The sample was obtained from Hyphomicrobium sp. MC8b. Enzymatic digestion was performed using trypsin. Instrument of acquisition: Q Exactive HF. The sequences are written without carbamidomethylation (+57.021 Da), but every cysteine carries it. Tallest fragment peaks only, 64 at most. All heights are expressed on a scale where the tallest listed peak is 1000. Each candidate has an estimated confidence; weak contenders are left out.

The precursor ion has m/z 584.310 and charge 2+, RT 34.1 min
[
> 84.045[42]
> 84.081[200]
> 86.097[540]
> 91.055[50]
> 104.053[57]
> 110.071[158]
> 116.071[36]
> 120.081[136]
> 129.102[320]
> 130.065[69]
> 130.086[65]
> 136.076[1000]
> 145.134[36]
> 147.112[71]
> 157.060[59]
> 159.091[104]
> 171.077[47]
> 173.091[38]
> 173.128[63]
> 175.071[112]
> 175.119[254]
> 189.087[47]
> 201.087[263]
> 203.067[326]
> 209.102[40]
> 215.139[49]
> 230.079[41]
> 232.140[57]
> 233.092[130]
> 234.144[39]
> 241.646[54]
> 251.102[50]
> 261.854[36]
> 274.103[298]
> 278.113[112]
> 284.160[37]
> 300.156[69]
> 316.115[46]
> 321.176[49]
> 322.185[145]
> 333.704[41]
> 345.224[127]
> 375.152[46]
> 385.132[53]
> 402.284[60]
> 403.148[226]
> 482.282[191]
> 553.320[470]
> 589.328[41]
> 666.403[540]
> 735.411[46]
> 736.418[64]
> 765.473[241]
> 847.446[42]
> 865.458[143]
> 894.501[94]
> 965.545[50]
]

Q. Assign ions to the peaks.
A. {"175.12": "y1", "232.14": "y2", "345.22": "y3", "482.28": "y4", "553.32": "y5", "666.40": "y6", "333.70": "y6²⁺", "765.47": "y7", "965.55": "y9", "203.07": "b2", "274.10": "b3", "403.15": "b4", "385.13": "b4-H2O", "175.07": "a2", "375.15": "a4", "173.09": "int(AE-CO)", "201.09": "int(AE)", "209.10": "int(AH)", "300.16": "int(AEV)", "316.12": "int(DAE)", "322.19": "int(IAH)", "84.05": "imm E-H2O", "86.10": "imm L/I", "110.07": "imm H"}

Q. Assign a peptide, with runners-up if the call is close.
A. SDAEVIAHIGR (high)